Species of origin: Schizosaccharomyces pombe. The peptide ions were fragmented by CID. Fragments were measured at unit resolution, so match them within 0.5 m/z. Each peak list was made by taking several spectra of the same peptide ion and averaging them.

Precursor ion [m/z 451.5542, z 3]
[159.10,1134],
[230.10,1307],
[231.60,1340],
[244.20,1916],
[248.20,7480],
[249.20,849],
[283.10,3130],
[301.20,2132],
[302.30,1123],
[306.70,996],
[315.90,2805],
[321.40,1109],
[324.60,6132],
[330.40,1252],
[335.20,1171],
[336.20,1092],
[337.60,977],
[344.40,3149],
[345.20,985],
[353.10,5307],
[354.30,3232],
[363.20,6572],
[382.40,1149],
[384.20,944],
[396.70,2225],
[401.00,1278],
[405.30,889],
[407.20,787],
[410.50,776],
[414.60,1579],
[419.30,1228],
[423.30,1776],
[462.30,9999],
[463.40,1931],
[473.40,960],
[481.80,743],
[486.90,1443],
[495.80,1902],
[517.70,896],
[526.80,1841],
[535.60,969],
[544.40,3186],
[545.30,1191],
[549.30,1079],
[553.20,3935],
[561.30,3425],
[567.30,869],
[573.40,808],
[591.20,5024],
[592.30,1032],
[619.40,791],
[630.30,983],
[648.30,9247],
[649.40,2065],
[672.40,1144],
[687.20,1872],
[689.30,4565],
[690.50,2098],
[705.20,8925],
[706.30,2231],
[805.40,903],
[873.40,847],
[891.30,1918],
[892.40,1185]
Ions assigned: 248.20 is y2, 363.20 is y3, 462.30 is y4, 231.60 is y4++, 396.70 is y7++, 526.80 is y9++, 591.20 is y10++, 619.40 is y11++, 301.20 is b3, 561.30 is b5, 324.60 is b6++, 495.80 is b9++, 553.20 is b10++, 283.10 is b3-H2O, 873.40 is b8-H2O, 486.90 is b9-H2O++, 544.40 is b10-H2O++, 344.40 is b7-H2O++ or y6-H2O++, 353.10 is y6++ or b7++, 630.30 is y5-H2O or b6-H2O, 648.30 is y5 or b6, 705.20 is b7 or y6, 159.10 is immonium W, 463.40 is y4 M+1
Peptide call: DGKPYSGWVDTK
ID confidence: 99%
Modifications: none
Formula: C61H89N15O20
Theoretical neutral mass: 1351.6408 Da
Protein: Fatty acid synthase subunit alpha (fas2, Q10289)
Residues: 1025-1036
Protein's organism: Schizosaccharomyces pombe